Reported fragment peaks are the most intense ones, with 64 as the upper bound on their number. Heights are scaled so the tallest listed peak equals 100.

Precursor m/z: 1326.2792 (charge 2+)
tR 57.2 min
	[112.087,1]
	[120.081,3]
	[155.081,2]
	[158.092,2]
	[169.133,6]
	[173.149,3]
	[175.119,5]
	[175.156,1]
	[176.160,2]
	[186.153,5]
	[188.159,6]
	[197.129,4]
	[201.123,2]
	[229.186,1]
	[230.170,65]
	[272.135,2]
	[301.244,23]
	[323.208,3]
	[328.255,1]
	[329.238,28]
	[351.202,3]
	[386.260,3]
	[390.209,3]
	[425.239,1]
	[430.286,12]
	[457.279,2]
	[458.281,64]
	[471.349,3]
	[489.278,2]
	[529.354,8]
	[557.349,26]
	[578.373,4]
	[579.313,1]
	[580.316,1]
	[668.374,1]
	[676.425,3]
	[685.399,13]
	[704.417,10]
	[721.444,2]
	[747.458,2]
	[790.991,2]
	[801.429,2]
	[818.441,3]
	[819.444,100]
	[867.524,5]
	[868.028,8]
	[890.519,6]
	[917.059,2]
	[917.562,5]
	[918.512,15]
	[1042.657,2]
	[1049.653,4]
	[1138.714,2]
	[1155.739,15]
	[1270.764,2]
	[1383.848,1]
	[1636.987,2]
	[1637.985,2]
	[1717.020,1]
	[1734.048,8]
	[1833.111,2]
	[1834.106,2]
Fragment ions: 175.12: y1 +R | 390.21: y3 +TN | 489.28: y4 +V | 685.40: y6 +PV | 1042.66: y7 +K(+229.16) | 1155.74: y8 +L | 1270.76: y9 +D | 1383.85: y10 +L | 1636.99: y13 +GPV | 1734.05: y14 +P | 867.52: y14²⁺ | 1833.11: y15 +V | 917.06: y15²⁺ | 329.24: b1 +(+229.16)-V | 458.28: b2 +E | 557.35: b3 +V | 704.42: b4 +F | 819.44: b5 +D | 918.51: b6 +V | 158.09: y1-NH3 | 272.14: y2-NH3 | 668.37: y6-NH3 | 1138.71: y8-NH3 | 1717.02: y14-NH3 | 801.43: b5-H2O | 301.24: a1 | 430.29: a2 | 529.35: a3 | 676.43: a4 | 890.52: a6 | 155.08: int(PG) | 169.13: int(VP-CO) | 197.13: int(VP) | 201.12: int(VT) | 351.20: int(VPGP) | 425.24: int(PVLD) | 471.35: int(LK(+229.16)) | 579.31: int(PGPVLD) | 112.09: imm(R-NH3) | 120.08: imm(F) | 230.17: whole tag | 868.03: y14²⁺ iso1 | 917.56: y15²⁺ iso1 | 1637.99: y13 iso1 | 1834.11: y15 iso1
Suggested sequence: (+229.16)-VEVFDVPGPVLDLK(+229.16)PVVTNR, confident, 99%
Modifications: a TMT 6/10/11-plex tag on the N-terminus and a TMT 6/10/11-plex tag on K14
Formula: C117[13C]8H205N27[15N]2O33
Calculated monoisotopic mass: 2650.5464 Da
Precursor mass error: -1.0 ppm
Cleavages seen: 15 of 19
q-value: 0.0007
Protein match: Titin (Ttn, A2ASS6)
Position in protein: 16980-16999
Organism: Mus musculus
Measured neutral mass: 2650.544 Da

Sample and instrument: This sample is of Mus musculus origin. The sample: strain: C57BL/6 background; material: tibialis anterior muscle; health: mixed: healthy and Duchenne muscular dystrophy models; multiplexed genotypes: wild type, mdx, mdx52 (3 mice each); fraction: IEF fraction 50. Digestion protease: trypsin. The peptide ions were fragmented by HCD; the mass spectrometer was Q Exactive.